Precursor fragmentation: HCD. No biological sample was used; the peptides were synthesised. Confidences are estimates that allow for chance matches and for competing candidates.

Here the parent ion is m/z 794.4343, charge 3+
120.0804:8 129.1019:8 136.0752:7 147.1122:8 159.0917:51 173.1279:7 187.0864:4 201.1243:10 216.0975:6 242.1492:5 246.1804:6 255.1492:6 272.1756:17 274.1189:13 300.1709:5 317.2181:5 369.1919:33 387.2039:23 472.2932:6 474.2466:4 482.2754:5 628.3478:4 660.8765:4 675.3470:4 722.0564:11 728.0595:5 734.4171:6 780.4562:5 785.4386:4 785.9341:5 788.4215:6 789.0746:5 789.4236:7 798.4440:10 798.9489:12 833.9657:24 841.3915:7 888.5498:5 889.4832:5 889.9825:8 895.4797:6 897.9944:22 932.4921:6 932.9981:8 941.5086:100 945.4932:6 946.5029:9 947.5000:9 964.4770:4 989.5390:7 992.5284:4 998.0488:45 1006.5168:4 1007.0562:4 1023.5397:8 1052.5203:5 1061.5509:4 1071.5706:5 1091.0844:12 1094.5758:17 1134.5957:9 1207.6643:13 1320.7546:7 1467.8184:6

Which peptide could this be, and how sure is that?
{"LSWLSQAQFLLAQDKTAYAVK": 0.99}

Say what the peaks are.
120.0804: F immonium | 129.1019: y(1)-H2O | 136.0752: Y immonium | 147.1122: y(1) | 159.0917: W immonium | 173.1279: a(2) | 201.1243: b(2) | 216.0975: SQ internal | 246.1804: y(2) | 272.1756: WL-CO internal | 274.1189: SW internal | 300.1709: WL internal | 317.2181: y(3) | 369.1919: b(3)-H2O | 387.2039: b(3) | 482.2754: b(4)-H2O | 660.8765: y(12)(2+) | 734.4171: y(13)(2+) | 780.4562: y(7) | 788.4215: p-H2O(3+) | 789.4236: y(14)-H2O(2+) | 798.4440: y(14)(2+) | 798.9489: y(14)(2+)+i | 833.9657: y(15)(2+) | 889.4832: y(16)-NH3(2+) | 889.9825: y(16)-NH3(2+)+i | 895.4797: y(8) | 897.9944: y(16)(2+) | 932.4921: y(17)-H2O(2+) | 932.9981: y(17)-NH3(2+) | 941.5086: y(17)(2+) | 989.5390: y(18)-NH3(2+) | 998.0488: y(18)(2+) | 1006.5168: y(9)-NH3 | 1023.5397: y(9) | 1061.5509: b(9) | 1091.0844: y(19)(2+) | 1094.5758: y(10) | 1134.5957: y(20)(2+) | 1207.6643: y(11) | 1320.7546: y(12) | 1467.8184: y(13)

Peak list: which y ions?
y1, y2, y3, y7, y8, y9, y10, y11, y12, y13, y14, y15, y16, y17, y18, y19 and y20.

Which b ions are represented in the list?
b2, b3 and b9.

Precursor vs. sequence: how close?
A theoretical m/z of 794.4336 puts the error at +0.8 ppm.

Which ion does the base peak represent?
m/z 941.5086: y(17)(2+), the last 17 residues (SQAQFLLAQDKTAYAVK), charge 2+.